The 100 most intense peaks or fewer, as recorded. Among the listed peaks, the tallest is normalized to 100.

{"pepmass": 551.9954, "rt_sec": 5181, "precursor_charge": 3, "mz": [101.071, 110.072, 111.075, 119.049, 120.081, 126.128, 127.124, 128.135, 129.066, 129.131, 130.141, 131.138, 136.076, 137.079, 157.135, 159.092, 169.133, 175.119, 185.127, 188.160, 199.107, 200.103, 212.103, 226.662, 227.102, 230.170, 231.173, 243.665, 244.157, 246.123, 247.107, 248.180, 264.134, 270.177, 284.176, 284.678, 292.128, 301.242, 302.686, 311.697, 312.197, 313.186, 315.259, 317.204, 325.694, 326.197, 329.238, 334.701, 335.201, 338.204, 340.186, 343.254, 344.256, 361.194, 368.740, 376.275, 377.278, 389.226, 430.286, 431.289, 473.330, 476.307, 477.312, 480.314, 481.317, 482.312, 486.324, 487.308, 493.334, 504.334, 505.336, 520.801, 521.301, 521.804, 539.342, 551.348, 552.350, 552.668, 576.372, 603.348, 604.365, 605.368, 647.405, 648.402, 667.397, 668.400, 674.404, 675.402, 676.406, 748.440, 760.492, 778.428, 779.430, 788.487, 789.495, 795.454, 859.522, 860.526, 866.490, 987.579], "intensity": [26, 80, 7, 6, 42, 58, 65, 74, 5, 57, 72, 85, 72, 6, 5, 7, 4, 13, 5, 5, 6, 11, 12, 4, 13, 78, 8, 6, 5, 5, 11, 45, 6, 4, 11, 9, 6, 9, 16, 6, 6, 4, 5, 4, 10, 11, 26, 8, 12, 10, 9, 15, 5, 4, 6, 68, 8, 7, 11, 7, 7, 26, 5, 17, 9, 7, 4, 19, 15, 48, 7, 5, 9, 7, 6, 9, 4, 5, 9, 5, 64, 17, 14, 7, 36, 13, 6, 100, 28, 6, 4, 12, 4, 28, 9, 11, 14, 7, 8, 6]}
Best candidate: [+229.1629]-VFQALAQYQK[+229.1629]
Match probability: 0.99
Could also be: none in contention
PTMs: a TMT 6/10/11-plex tag on the N-terminus and a TMT 6/10/11-plex tag on K10; Precursor mass error: -0.7 ppm; Explained intensity: 71%; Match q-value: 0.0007; Cleavage: one end was not made by the enzyme; Residues the ladder does not order: none
Peak annotations:
101.07,imm(Q)
120.08,imm(F)
126.13,tag reporter
127.12,tag reporter
128.14,tag reporter
129.13,tag reporter
130.14,tag reporter
131.14,tag reporter
136.08,imm(Y)
137.08,imm(Y) M+1
157.14,internal AL-CO
185.13,internal AL
200.10,internal QA
230.17,whole tag
231.17,whole tag M+1
244.16,y2-NH3^2
264.13,internal QY-CO
292.13,internal QY
301.24,a1
313.19,internal QAL
329.24,b1
376.28,y1
377.28,y1 M+1
476.31,b2
477.31,b2 M+1
486.32,y2-H2O
487.31,y2-NH3
504.33,y2
505.34,y2 M+1
576.37,a3
604.37,b3
605.37,b3 M+1
647.41,a4
667.40,y3
668.40,y3 M+1
675.40,b4
676.41,b4 M+1
760.49,a5
778.43,y4-NH3
779.43,y4-NH3 M+1
788.49,b5
789.50,b5 M+1
795.45,y4
859.52,b6
860.53,b6 M+1
866.49,y5
987.58,b7

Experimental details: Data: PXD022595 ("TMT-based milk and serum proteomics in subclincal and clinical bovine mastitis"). Sample species: Bos taurus. Experimental condition: material: serum. Protease used: trypsin. Mass spectrometer: Q Exactive.